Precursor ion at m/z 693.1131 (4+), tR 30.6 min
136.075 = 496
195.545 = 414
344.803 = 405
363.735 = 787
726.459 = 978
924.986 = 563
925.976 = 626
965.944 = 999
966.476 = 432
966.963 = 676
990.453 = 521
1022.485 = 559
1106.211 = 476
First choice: M(+15.99)AEHLVSQGERIETEFGIPIVNKR
Assignment confidence: 60%
Other candidates: something else, 40%
Precursor neutral mass: 2768.423 Da
Matched peaks: 363.735 [y6++], 726.459 [y6+], 965.944 [b17++], 1022.485 [b18++]

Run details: Derived from Eubacterium maltosivorans. Recorded for this sample: material: cells; medium: basal medium with 2.5 g/L peptone and 2.5 g/L yeast extract; time: late exponential phase. Digest: trypsin. Acquisition details: instrument Orbitrap Exploris 480, fragmentation HCD.